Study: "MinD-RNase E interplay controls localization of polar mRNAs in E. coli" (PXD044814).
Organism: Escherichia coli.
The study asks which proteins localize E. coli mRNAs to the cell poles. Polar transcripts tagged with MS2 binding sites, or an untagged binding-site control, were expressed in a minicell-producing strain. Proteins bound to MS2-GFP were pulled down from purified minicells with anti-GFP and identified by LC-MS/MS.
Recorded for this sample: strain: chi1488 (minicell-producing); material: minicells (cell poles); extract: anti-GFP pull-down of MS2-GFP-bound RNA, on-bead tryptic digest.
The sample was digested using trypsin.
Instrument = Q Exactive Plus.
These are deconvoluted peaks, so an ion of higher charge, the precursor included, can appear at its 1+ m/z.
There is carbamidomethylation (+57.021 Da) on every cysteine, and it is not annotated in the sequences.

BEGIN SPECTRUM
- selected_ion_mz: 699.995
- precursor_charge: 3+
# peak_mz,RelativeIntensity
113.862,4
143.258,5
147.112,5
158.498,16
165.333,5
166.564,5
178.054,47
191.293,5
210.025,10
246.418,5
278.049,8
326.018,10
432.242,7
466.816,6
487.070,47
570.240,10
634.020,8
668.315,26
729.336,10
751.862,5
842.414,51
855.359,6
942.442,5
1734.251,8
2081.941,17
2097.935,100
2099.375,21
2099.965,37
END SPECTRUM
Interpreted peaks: y1 +K (147.112), y4 +GVE (432.242), y6 +CH (729.336), y7 +I (842.414), b8 (855.359), b11-H2O++ (570.240)
Best match: M[Oxidation]GAHAEIESNTVICHGVEK - 0.90
Modified residues: oxidation on M1; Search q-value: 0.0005; Taxon: Escherichia coli; Order not shown by the fragments: M1-E8, S9-V12, C14-H15, G16-E18